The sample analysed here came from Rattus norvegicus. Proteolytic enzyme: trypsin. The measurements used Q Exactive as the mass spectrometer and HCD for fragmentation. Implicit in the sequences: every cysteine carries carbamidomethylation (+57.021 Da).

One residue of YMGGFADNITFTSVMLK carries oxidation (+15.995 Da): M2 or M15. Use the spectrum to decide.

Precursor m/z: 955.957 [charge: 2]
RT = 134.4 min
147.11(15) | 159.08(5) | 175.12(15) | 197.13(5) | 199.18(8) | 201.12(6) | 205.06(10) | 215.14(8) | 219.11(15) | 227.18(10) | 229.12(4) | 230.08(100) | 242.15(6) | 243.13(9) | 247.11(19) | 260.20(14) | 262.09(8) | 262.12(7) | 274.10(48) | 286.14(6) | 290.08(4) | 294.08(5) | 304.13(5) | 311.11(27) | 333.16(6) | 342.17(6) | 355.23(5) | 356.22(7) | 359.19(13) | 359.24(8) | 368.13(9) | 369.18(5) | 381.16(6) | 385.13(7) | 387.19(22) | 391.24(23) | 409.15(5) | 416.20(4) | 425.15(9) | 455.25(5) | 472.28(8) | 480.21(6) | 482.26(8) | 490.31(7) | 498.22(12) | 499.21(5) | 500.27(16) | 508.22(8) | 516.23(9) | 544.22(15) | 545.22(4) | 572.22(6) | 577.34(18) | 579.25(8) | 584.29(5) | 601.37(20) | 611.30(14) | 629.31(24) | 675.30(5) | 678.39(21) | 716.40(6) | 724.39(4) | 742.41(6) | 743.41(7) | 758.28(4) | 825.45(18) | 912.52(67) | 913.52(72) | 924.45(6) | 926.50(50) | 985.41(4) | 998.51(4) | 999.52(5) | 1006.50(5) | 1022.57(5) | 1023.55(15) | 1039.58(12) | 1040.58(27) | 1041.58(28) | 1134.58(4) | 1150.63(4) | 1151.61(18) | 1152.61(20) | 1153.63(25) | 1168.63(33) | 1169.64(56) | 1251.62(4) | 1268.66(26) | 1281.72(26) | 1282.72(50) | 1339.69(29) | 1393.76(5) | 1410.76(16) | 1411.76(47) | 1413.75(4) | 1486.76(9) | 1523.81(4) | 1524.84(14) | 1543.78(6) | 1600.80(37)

The site is M2, that is, YM[Oxidation]GGFADNITFTSVMLK. On the basis of y8 at 926.50, y12 at 1339.69 and y15 at 1600.80, the site that fits is M2, not M15.

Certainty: very high, 99%
Assignments: 147.11: y1; 260.20: y2; 391.24: y3; 490.31: y4; 577.34: y5; 678.39: y6; 825.45: y7; 926.50: y8; 1039.58: y9; 1153.63: y10; 1268.66: y11; 1339.69: y12; 1486.76: y13; 1543.78: y14; 1600.80: y15; 311.11: b2; 368.13: b3; 425.15: b4; 572.22: b5; 758.28: b7; 985.41: b9; 1251.62: y11-NH3; 247.11: b2-CH4SO; 304.13: b3-CH4SO; 508.22: b5-CH4SO; 579.25: b6-CH4SO; 544.22: a5; 262.09: internal-M[Oxidation]GG; 262.12: internal-GGF; 333.16: internal-GGFA; 409.15: internal-M[Oxidation]GGF